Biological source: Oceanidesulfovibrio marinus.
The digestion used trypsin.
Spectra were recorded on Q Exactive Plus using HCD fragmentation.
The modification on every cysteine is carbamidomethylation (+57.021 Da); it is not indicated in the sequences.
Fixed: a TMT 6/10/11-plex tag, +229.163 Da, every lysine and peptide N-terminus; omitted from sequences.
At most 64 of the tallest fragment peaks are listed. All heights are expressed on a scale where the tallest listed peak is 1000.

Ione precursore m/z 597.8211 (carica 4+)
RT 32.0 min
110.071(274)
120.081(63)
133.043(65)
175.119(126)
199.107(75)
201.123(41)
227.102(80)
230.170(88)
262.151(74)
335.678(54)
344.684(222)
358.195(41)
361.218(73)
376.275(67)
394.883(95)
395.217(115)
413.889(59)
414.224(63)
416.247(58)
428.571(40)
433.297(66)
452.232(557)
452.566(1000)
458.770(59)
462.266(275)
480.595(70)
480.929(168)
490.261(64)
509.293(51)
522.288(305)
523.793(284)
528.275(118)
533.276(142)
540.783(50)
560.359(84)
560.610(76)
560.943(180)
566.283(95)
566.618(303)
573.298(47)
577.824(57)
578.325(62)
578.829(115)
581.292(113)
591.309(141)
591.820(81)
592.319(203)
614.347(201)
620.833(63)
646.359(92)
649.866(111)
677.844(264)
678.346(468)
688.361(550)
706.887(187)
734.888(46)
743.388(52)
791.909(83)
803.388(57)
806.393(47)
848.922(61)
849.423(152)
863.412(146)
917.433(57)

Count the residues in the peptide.
Residues: 18.

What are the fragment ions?
376.275 [y1] | 560.359 [y3] | 416.247 [y5 2+] | 522.288 [y7 2+] | 578.829 [y8 2+] | 614.347 [y9 2+] | 649.866 [y10 2+] | 706.887 [y11 2+] | 509.293 [y12 3+] | 533.276 [b3] | 646.359 [b4] | 806.393 [b5] | 863.412 [b6] | 848.922 [b14-NH3 2+] | 133.043 [C(cam) immonium] | 230.170 [tag ion]

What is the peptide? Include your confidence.
1) SSEICGLNAAIPDRDPSK	secure, 99%

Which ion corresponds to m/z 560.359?
m/z 560.359, ion y3, the last 3 residues (PSK), charge 1+.

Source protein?
Glutamate synthase (DQK91_01375, A0A6P1ZLE9), residues 327 to 344.

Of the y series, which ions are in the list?
y1, y3, y5, y7, y8, y9, y10, y11 and y12.